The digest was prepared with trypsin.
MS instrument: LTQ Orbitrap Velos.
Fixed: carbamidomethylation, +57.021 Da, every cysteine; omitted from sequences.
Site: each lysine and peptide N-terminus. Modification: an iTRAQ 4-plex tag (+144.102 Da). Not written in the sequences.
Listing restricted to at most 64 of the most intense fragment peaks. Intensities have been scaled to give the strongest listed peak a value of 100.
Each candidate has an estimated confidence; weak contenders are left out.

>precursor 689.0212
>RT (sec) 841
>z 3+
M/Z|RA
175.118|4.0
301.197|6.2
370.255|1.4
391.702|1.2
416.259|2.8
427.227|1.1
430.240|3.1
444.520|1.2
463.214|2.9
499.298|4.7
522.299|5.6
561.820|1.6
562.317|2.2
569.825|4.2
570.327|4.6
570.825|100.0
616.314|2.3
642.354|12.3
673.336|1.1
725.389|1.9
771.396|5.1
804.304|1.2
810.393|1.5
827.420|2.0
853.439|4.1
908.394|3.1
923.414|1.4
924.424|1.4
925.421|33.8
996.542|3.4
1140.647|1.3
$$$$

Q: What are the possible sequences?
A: {"RGEEGHDPKEPEQLR": "99%"}

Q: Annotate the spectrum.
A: 570.825: y8^2 | 925.421: b7 | 642.354: y5 | 522.299: y7^2 | 771.396: y6 | 499.298: PKE internal | 853.439: PKEPEQ internal | 175.118: y1 | 908.394: b7-NH3 | 463.214: b7^2 | 416.259: y3 | 616.314: b4 | 562.317: y8-NH3^2 | 725.389: PKEPE internal | 561.820: y8-H2O^2 | 810.393: b6 | 370.255: PK internal | 1140.647: y8 | 673.336: b5

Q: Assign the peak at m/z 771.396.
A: Ion: y6. m/z: 771.396. Corresponds to the last 6 residues (EPEQLR), charge 1+.

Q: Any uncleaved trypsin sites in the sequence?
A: Total missed: 2 (after R1 and K9).

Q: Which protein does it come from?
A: Heterogeneous nuclear ribonucleoprotein A3 (HNRNPA3, P51991), residues 21 to 35.